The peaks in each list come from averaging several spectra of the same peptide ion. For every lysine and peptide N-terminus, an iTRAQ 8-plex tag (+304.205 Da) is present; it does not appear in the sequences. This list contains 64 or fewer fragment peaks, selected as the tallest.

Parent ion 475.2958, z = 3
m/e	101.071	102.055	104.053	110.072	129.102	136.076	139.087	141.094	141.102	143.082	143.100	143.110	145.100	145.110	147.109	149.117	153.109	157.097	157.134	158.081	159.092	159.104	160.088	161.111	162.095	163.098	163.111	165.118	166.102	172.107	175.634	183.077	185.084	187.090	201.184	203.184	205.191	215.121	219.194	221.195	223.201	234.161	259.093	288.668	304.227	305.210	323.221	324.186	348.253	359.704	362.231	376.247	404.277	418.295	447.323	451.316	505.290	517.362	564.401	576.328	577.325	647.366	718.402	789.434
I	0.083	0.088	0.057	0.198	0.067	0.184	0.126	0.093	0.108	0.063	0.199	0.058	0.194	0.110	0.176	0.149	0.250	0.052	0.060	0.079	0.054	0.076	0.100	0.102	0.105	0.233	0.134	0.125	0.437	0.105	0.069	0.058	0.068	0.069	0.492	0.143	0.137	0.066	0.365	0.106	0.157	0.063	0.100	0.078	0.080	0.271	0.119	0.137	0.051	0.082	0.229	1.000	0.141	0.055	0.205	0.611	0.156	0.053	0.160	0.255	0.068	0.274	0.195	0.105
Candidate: AEAAAAALK, probability 99%
Modifications: only the fixed ones
Formula: C49[13C]14H110N16[15N]2O18
Theoretical neutral mass: 1422.8656 Da
Explained intensity: 32%
Source protein: Tol-Pal system protein TolA (tolA, P19934)
Location: 186-194
Order not shown by the fragments: none
Annotated peaks: y1 +K (451.316); y2 +L (564.401); b1 +A (376.247); b2 +E (505.290); b3 +A (576.328); b4 +A (647.366); b5 +A (718.402); b6 +A (789.434); a1 (348.253); immonium E (102.055); whole tag (305.210); b3 isotope (577.325)

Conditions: Sample organism: Escherichia coli. Dissociation method: HCD.